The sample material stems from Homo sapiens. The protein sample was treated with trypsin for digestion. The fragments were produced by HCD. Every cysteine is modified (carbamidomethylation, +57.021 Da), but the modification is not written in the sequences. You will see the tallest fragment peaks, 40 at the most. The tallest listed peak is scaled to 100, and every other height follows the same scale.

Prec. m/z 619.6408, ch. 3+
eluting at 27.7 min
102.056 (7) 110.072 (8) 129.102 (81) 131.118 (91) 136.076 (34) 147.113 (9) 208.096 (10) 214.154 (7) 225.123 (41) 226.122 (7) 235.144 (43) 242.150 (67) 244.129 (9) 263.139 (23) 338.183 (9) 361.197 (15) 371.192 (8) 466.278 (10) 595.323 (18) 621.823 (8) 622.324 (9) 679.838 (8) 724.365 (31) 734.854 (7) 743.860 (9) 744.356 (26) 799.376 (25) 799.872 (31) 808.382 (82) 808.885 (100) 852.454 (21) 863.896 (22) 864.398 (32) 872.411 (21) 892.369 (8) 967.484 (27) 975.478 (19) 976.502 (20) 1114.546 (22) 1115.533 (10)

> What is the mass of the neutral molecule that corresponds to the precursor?
M = (m/z − 1.00728) × 3 = 1855.901 Da.

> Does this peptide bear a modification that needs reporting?
No, none to report.

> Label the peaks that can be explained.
[(102.056, "Imm-E"), (129.102, "y1-18"), (136.076, "Imm-Y"), (147.113, "y1"), (214.154, "a2"), (225.123, "b2-17"), (242.150, "b2"), (244.129, "DK internal"), (371.192, "b3"), (466.278, "y3"), (595.323, "y4"), (621.823, "y9^2+"), (622.324, "y9^2+ isotope"), (724.365, "y5"), (734.854, "y11-18^2+"), (743.860, "y11^2+"), (799.376, "y12-18^2+"), (799.872, "y12-17^2+"), (808.382, "y12^2+"), (808.885, "y12^2+ isotope"), (852.454, "y6"), (863.896, "y13-17^2+"), (864.398, "y13-17^2+ isotope"), (872.411, "y13^2+"), (967.484, "y7"), (1114.546, "y8"), (1115.533, "b9-18")]

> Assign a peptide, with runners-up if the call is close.
LQEEDKFDKEEYRK (confidence 99%)

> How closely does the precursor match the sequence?
The expected m/z is 619.6390, making the error +2.9 ppm.

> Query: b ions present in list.
b2 and b3.

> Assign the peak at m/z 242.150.
Ion: b2. m/z: 242.150. Corresponds to the first 2 residues (LQ), charge 1+.